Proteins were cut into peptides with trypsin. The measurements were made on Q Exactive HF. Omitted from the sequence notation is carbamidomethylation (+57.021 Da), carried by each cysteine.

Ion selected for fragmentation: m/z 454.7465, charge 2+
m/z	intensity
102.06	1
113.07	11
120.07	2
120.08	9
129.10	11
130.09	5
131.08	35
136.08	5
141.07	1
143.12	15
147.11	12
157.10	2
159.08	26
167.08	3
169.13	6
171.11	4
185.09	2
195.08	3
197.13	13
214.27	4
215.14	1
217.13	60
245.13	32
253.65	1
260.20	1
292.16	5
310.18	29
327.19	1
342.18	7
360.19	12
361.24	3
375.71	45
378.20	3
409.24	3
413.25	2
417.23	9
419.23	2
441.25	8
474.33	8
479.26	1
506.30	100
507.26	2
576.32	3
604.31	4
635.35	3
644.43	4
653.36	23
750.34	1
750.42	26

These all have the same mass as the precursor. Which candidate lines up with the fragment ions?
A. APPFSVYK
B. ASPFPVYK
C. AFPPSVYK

ASPFPVYK, choice B. The b and y ion matches total 4 for A, 11 for B and 4 for C.

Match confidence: 0.99
What each peak is: y_1 at 147.11, y_2 at 310.18, y_3 at 409.24, y_4 at 506.30, y_4^2 at 253.65, y_5 at 653.36, y_5^2 at 327.19, y_6 at 750.42, y_6^2 at 375.71, y_7^2 at 419.23, b_2 at 159.08, y_1-H2O at 129.10, y_1-NH3 at 130.09, y_2-H2O at 292.16, b_2-H2O at 141.07, a_2 at 131.08, int. SP-CO at 157.10, int. SP-H2O at 167.08, int. PV-CO at 169.13, int. SP at 185.09, int. PV at 197.13, int. PF-CO at 217.13, int. PF at 245.13, int. PFP at 342.18, int. PVY at 360.19, int. PFPV at 441.25, int. FPVY at 507.26, int. PFPVY at 604.31, Imm-F at 120.08, Imm-Y at 136.08